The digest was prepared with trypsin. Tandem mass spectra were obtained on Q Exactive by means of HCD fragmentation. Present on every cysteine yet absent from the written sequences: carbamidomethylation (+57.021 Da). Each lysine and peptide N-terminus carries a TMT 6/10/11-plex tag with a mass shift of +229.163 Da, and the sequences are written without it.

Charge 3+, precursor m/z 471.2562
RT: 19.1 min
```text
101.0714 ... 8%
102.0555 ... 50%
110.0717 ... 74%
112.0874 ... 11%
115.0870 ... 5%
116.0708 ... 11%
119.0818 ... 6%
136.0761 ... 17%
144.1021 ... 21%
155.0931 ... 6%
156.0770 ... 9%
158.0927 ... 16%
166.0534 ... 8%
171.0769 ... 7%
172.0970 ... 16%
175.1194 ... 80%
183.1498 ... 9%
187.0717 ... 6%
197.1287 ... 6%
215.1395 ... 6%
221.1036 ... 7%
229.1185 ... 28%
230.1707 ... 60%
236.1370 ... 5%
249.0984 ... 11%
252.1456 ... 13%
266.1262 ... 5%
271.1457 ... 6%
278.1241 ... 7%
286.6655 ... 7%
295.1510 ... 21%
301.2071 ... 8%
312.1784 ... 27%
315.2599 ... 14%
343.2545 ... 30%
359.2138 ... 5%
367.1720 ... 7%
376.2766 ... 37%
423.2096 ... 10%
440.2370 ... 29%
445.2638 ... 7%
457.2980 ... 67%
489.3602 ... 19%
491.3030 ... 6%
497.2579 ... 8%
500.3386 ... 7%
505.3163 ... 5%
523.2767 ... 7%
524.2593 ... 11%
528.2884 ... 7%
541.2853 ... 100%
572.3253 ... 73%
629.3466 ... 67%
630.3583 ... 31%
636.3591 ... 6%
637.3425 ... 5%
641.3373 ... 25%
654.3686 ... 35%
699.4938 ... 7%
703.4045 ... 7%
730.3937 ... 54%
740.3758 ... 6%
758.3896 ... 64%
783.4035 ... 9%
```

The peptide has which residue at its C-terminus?
R, arginine.

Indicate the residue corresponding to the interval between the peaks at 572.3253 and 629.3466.
Delta = 57.0213; match: glycine (G) (residue mass 57.0215).

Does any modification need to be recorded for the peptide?
Yes. To report: deamidation on N3.

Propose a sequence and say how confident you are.
LNN(deam)GEITQHR
Estimated confidence: 99%

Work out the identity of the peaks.
m/z 101.0714: imm. Q
m/z 102.0555: imm. E
m/z 110.0717: imm. H
m/z 112.0874: imm. R-NH3
m/z 158.0927: y1-NH3
m/z 175.1194: y1
m/z 187.0717: int GE
m/z 197.1287: int IT-H2O
m/z 215.1395: int IT
m/z 230.1707: cleaved tag
m/z 266.1262: int QH
m/z 271.1457: y4²⁺
m/z 295.1510: y2-NH3
m/z 312.1784: y2
m/z 315.2599: a1
m/z 343.2545: b1
m/z 367.1720: int TQH
m/z 423.2096: y3-NH3
m/z 440.2370: y3
m/z 457.2980: b2
m/z 523.2767: y4-H2O
m/z 524.2593: y4-NH3
m/z 541.2853: y4
m/z 572.3253: b3
m/z 629.3466: b4
m/z 636.3591: y5-H2O
m/z 637.3425: y5-NH3
m/z 654.3686: y5
m/z 730.3937: a5
m/z 740.3758: b5-H2O
m/z 758.3896: b5

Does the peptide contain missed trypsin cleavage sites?
Count: 0.

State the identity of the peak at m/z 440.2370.
m/z 440.2370: y3, the last 3 residues (QHR), charge 1+.

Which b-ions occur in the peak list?
b1, b2, b3, b4 and b5.

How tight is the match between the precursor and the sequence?
Calculated m/z: 471.2546; error: +3.5 ppm.